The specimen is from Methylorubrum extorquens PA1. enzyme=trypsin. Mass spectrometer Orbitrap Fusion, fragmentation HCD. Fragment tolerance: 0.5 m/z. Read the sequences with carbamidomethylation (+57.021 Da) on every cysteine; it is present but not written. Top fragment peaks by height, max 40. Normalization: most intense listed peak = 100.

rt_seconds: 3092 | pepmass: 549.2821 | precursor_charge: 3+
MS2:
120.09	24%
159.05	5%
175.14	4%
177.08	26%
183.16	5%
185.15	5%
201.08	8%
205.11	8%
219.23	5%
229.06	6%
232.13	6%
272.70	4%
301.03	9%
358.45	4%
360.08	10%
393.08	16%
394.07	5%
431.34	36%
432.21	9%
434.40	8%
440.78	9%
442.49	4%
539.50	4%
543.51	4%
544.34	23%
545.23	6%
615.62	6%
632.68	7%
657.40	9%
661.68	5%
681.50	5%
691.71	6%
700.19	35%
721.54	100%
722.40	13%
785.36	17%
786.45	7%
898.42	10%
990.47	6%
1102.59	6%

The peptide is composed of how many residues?
Residues: 15.

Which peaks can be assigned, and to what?
120.09 is F immonium, 175.14 is y(1), 177.08 is a(2), 205.11 is b(2), 232.13 is y(2), 272.70 is y(5)++, 360.08 is y(3), 393.08 is b(7)-H2O++, 431.34 is y(4), 432.21 is y(4) isotope, 544.34 is y(5), 545.23 is y(5) isotope, 615.62 is y(11)++, 657.40 is y(6), 721.54 is y(13)++, 785.36 is b(7)-H2O, 786.45 is b(7)-H2O isotope, 1102.59 is b(10)

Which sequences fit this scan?
GFPDRTEADILAQGR (99%)

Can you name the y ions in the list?
y1, y2, y3, y4, y5, y6, y11 and y13.

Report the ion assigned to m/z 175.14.
It is y(1) at m/z 175.14: the last residue (R), charge 1+.

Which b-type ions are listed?
b2 and b10.

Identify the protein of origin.
Histidine--tRNA ligase (hisS, A0AAX3WJ73), residues 14 to 28.